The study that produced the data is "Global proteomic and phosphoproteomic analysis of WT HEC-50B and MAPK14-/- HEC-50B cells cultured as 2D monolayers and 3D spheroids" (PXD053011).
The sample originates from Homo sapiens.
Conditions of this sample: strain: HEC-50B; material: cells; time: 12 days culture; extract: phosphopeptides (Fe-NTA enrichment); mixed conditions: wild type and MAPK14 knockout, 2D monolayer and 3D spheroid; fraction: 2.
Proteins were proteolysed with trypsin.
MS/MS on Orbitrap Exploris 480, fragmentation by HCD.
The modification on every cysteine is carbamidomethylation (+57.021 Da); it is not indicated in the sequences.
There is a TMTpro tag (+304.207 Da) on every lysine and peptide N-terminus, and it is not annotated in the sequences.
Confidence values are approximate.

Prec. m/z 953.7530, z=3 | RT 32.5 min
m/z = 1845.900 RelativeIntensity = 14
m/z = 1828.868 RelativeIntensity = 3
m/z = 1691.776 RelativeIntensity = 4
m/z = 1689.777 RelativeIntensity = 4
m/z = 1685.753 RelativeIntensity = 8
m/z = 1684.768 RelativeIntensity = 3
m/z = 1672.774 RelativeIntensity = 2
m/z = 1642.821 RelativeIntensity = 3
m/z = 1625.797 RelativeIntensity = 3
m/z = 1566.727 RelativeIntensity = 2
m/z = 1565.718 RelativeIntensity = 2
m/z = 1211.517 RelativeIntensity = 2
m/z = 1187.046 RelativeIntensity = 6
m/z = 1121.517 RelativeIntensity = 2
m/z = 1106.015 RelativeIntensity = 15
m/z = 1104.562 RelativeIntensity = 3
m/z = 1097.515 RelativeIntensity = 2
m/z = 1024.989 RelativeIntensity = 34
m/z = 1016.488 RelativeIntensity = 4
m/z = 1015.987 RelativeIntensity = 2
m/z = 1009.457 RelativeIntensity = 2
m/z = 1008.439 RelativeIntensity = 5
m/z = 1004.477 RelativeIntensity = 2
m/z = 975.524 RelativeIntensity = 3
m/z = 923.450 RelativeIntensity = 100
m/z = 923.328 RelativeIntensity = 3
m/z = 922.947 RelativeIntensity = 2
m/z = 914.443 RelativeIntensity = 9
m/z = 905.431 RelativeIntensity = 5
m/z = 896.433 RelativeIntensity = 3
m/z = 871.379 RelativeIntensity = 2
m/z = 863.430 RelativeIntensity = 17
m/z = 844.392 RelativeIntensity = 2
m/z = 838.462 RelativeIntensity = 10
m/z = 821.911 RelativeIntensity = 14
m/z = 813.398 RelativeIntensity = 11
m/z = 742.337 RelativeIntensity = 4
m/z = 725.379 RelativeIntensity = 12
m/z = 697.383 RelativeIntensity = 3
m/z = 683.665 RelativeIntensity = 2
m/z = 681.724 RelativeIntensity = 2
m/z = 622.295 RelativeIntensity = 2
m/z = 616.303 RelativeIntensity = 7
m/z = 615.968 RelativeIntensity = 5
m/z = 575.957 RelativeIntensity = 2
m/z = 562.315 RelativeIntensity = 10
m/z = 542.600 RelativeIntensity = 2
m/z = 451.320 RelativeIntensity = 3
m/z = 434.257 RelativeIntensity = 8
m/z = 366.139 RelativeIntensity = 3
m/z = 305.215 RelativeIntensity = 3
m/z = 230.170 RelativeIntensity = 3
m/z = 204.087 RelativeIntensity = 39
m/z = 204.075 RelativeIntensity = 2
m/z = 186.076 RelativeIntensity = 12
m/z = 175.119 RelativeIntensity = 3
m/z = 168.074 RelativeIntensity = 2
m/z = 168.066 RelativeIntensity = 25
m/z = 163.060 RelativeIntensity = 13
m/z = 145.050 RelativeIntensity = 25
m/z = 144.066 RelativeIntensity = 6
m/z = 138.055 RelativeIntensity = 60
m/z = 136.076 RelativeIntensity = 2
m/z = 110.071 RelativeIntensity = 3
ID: EQYIHEN(+1216.42)YSR
Confidence: fairly high, 90%
Theoretical neutral mass: 2858.2300 Da
Precursor error: +2.5 ppm
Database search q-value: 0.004
Protein: Multifunctional procollagen lysine hydroxylase and glycosyltransferase LH3 (PLOD3, O60568)
Residues: 542-551
Precursor neutral mass: 2858.237 Da
Order taken from the database: N7-S9
Identified fragments:
  923.450 Y1 2+
  138.055 HexNAc fragment
  204.087 HexNAc
  1024.989 Y2 2+
  168.066 HexNAc-2H2O
  1106.015 Y3 2+
  1845.900 Y1
  821.911 Y0 2+
  186.076 HexNAc-H2O
  725.379 b3
  562.315 b2
  838.462 b4
  434.257 b1
  616.303 Y1 3+ 13C
  1187.046 Y4 2+
  144.066 HexNAc fragment
  615.968 Y1 3+
  1104.562 b6
  366.139 HexHexNAc
  110.071 immonium H
  305.215 tag ion
  175.119 y1
  697.383 a3
  975.524 b5
  1642.821 Y0
  683.665 Y2 3+
  136.076 immonium Y